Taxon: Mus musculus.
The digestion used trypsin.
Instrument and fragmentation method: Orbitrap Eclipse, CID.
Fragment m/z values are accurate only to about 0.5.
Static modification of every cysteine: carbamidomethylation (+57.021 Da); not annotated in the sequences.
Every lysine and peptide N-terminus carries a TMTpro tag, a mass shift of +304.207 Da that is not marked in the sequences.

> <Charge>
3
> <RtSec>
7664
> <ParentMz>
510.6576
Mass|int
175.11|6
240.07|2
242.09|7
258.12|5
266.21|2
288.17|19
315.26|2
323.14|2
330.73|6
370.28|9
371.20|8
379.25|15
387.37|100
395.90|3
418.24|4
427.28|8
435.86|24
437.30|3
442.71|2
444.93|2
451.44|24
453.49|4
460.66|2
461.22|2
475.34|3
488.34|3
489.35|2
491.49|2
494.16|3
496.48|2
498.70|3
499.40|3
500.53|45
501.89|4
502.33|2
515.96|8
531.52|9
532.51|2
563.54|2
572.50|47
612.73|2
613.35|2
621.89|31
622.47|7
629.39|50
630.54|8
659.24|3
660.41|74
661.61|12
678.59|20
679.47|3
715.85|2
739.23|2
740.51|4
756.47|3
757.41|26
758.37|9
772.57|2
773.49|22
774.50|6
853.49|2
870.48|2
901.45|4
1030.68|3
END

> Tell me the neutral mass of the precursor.
1528.951 Da. Working: subtract the proton mass 1.00728 from the m/z, then multiply by 3.

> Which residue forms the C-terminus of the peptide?
Arginine, i.e. R.

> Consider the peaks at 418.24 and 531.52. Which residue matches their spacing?
The two peaks differ by 113.28; this matches leucine or isoleucine (L/I), residue mass 113.08.

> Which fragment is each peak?
175.11: y1
288.17: y2
315.26: y5^2
370.28: y3-NH3 or y6-H2O^2
379.25: y6^2
387.37: y3
418.24: b1
435.86: y7^2
451.44: b5^2
500.53: y8^2
515.96: b6^2
531.52: b2
532.51: b2+i
572.50: b7^2
621.89: b8^2
629.39: y5
630.54: y5+i
660.41: b3
661.61: b3+i
678.59: b9^2
757.41: y6
758.37: y6+i
773.49: b4
774.50: b4+i
870.48: y7
901.45: b5
1030.68: b6

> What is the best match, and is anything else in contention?
LLELQELVLR - 0.99

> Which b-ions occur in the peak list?
b1, b2, b3, b4, b5, b6, b7, b8 and b9.